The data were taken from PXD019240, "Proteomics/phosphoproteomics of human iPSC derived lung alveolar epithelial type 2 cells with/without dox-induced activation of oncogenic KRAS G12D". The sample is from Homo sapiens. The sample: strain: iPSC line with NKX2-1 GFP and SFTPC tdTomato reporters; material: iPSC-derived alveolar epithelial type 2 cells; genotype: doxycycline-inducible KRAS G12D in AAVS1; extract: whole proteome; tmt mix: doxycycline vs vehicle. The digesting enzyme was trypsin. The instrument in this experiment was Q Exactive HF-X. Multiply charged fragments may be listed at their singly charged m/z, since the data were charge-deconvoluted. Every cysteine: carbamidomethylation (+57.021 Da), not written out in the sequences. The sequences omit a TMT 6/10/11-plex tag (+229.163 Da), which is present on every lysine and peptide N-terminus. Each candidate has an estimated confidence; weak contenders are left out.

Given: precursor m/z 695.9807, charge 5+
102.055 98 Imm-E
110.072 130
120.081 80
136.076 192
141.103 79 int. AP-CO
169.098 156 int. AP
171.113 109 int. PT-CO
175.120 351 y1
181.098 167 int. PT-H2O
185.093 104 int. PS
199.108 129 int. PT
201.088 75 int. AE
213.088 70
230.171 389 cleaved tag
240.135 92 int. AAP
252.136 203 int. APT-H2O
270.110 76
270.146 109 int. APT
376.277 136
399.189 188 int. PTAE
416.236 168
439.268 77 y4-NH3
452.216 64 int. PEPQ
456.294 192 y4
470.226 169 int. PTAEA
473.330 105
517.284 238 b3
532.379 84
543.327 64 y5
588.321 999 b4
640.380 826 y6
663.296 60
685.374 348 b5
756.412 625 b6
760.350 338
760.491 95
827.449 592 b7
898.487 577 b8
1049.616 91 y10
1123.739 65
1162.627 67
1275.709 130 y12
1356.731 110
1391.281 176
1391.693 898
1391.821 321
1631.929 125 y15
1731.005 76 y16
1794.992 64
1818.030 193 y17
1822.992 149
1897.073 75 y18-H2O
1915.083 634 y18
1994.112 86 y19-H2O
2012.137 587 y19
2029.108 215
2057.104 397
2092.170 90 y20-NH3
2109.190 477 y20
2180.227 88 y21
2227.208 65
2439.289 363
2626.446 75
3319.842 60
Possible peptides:
#1 ESAAPAAAPTAEAPPPSVVTRPEPQALPSPAIR: 99%
Elemental formula: C151[13C]4H252N41[15N]O48
Monoisotopic mass: 3474.8674 Da
Error: -0.1 ppm
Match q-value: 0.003
Species: Homo sapiens
Order taken from the database: E1-A3, P9-E12, V19-R21, P22-E23, P24-L27, P30-I32